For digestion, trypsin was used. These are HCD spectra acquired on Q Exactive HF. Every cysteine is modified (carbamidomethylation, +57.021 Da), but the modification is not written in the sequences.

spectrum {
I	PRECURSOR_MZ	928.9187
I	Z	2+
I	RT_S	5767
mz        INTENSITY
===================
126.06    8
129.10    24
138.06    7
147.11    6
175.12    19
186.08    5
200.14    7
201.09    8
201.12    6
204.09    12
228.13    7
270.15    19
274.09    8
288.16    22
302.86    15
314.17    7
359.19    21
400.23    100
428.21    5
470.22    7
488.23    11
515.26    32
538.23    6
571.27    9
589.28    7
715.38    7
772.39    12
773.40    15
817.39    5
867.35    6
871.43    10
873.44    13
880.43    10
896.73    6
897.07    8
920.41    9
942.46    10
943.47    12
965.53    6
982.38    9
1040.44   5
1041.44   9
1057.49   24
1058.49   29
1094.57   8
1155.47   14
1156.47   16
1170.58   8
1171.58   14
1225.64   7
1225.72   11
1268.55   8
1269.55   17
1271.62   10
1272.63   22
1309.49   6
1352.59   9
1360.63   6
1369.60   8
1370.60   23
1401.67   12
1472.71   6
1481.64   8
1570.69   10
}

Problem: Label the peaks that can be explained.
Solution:
m/z 175.12: y1 +R
m/z 400.23: y3 +PQ
m/z 515.26: y4 +D
m/z 715.38: y6 +SL
m/z 772.39: y7 +G
m/z 873.44: y8 +T
m/z 1040.44: y9 +S[+79.9663]
m/z 1155.47: y10 +D
m/z 1268.55: y11 +L
m/z 1369.60: y12 +T
m/z 288.16: b3 +SSL
m/z 359.19: b4 +A
m/z 488.23: b5 +E
m/z 589.28: b6 +T
m/z 817.39: b8 +LD
m/z 942.46: y9-H3PO4
m/z 1057.49: y10-H3PO4
m/z 1170.58: y11-H3PO4
m/z 1271.62: y12-H3PO4
m/z 1352.59: y12-NH3
m/z 270.15: b3-H2O
m/z 470.22: b5-H2O
m/z 571.27: b6-H2O
m/z 201.09: int AE
m/z 201.12: int SL
m/z 314.17: int LAE
m/z 1058.49: y10-H3PO4 isotope
m/z 1156.47: y10 isotope

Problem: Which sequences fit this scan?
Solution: SSLAETLDS[+79.9663]TGSLDPQR
P(correct): 0.95